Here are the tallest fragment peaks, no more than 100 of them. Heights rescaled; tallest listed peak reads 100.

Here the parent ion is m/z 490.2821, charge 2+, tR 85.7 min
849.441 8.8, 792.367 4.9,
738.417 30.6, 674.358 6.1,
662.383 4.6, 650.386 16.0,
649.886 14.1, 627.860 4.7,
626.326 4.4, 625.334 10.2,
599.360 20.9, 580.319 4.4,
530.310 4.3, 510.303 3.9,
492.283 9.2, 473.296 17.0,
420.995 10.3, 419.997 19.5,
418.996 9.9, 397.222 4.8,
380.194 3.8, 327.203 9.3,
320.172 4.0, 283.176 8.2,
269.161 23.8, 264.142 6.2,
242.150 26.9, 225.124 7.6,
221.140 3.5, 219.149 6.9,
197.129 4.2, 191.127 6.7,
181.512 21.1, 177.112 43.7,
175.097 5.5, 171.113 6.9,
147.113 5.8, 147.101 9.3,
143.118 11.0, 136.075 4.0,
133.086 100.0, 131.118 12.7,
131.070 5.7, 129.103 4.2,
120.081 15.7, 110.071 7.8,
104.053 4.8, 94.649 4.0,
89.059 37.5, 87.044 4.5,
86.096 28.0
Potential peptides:
1) LQIDIQHL | 99%
Modifications: none
Calculated monoisotopic mass: 978.5498 Da
Organism: Homo sapiens
Termini: one end was not made by the enzyme
Order not fixed by the main ion series: L1-Q2, H7-L8
What each peak is:
- 269.161: y2 +HL
- 397.222: y3 +Q
- 510.303: y4 +I
- 625.334: y5 +D
- 738.417: y6 +I
- 242.150: b2 +LQ
- 380.194: y3-NH3
- 849.441: y7-NH3
- 225.124: b2-NH3
- 86.096: immonium L/I
- 110.071: immonium H

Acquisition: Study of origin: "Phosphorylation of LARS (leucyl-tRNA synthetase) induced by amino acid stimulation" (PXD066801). Origin (species): Homo sapiens. The study asks which post-translational modifications leucyl-tRNA synthetase (LARS) acquires when cells are stimulated with amino acids, linked to its lysosomal, mTORC1-activating role. FLAG-tagged LARS expressed in HEK293T cells was affinity-purified after 24 h amino acid starvation or after 1 h amino acid restimulation, and the LARS gel band was analysed for phosphorylation. Conditions of this sample: strain: HEK293T; material: cells; genotype: overexpression of FLAG-tagged LARS; extract: anti-FLAG affinity purification, in-gel digest of LARS band. Enzymatic digestion was performed using trypsin. Source instrument: Orbitrap Eclipse.